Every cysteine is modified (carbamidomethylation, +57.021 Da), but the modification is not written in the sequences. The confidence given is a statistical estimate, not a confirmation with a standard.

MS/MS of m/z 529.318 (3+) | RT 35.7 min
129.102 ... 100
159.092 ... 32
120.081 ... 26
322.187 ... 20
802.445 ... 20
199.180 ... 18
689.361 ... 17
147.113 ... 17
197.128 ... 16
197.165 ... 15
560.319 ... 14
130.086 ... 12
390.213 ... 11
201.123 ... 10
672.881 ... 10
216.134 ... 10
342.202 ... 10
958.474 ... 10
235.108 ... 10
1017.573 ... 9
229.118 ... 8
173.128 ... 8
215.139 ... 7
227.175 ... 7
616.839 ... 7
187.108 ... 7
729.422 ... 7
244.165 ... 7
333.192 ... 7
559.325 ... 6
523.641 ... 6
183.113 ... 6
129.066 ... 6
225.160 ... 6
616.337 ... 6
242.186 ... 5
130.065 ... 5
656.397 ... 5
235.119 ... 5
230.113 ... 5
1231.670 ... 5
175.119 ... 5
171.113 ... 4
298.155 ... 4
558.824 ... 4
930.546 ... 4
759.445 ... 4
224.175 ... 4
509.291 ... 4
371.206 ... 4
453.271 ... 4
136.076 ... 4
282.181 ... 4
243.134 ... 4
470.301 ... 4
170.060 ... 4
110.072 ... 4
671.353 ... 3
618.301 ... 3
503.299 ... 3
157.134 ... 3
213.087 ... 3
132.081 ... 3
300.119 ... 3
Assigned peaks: y1-H2O at 129.10, y1-NH3 at 130.09, y1 at 147.11, immonium W at 159.09, b2-H2O at 224.18, b2-NH3 at 225.16, b2 at 242.19, y2 at 333.19, LLD internal at 342.20, y3 at 390.21, b4-NH3 at 453.27, b4 at 470.30, y4 at 503.30, y9++ at 509.29, parent-NH3+++ at 523.64, y10++ at 558.82, y5 at 560.32, y11++ at 616.34, y11++ M+1 at 616.84, b6 at 656.40, y6-H2O at 671.35, y12++ at 672.88, y6 at 689.36, y13++ at 729.42, y7 at 802.45, y8 at 930.55, y9 at 1017.57, y11 at 1231.67
Rank 1: KLLDVSKLEGLGWK [confident, 99%]
Elemental formula: C74H124N18O20
Calculated mass: 1584.9239 Da
Intensity explained: 55%
Source protein: GDP-L-fucose synthase (fcl, C7G786)
Protein positions: 280-293
Protein's organism: Roseburia intestinalis
Observed mass: 1584.932 Da
Order not shown by the fragments: none

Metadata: Sample species: Roseburia intestinalis L1-82. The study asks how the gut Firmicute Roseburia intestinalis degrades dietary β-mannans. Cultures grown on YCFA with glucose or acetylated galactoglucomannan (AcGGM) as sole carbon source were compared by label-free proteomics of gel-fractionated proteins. Sample conditions: strain: L1-82; genome: PRJNA30005; medium: YCFA with 0.5% acetylated galactoglucomannan; time: mid-exponential phase. The sample was digested using trypsin. Which instrument and fragmentation? Q Exactive and HCD.